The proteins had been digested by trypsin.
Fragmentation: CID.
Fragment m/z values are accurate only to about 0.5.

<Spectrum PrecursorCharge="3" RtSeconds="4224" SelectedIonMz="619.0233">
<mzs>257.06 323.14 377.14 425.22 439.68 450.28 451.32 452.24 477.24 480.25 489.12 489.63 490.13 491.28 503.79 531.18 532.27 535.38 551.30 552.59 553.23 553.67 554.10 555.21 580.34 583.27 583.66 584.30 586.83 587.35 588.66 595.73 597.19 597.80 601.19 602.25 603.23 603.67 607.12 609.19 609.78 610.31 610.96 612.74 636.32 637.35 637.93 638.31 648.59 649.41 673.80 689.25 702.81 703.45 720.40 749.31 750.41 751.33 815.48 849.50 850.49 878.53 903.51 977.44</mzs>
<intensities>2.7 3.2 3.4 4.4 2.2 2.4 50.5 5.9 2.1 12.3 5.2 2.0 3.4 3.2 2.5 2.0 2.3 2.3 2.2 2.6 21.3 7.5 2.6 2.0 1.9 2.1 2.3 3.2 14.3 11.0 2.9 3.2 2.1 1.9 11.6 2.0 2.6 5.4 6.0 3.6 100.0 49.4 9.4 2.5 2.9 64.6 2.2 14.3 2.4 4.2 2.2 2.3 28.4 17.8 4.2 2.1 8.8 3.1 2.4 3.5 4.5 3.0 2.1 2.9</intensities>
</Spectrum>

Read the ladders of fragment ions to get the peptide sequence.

The neutral mass of the precursor (m/z 619.0233, 3+) is 1854.048 Da.

y series, C-terminal residue first, counted from water plus a proton (19.018):
y1 451.32: +432.30 = K(+304.21)
y2 637.35: +186.03 = W
y3 750.41: +113.06 = L/I
y4 878.53: +128.12 = Q
From: last y ion; to: whole peptide (MH+); difference: 976.53 = a gap that this step does not resolve

Reading the b ions from the N-terminus, with a proton (1.007) as the start:
b? 649.41: +648.40 = a gap that this step does not resolve
b? 720.40: +70.99 = A
b? 849.50: +129.10 = E
b? 977.44: +127.94 = Q

The steps fix {648.40}AEQQLWK(+304.21), where a mass stands for residues that they leave open. Mass does not tell L from I, so L stands for either.

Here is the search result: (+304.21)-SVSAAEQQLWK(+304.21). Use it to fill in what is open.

Gap 648.40 -> (+304.21)-SVSA (648.377)
Its calculated mass is 1854.050 Da, and the precursor gives 1854.048.

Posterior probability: 0.99
Annotation: 609.78 b9++; 637.35 y2; 451.32 y1; 702.81 b10++; 553.23 b8++; 480.25 b7-H2O++; 750.41 y3; 452.24 y1 iso1; 425.22 b6++; 649.41 b4; 720.40 b5; 849.50 b6; 751.33 y3 iso1; 878.53 y4; 977.44 b7; 503.79 y5++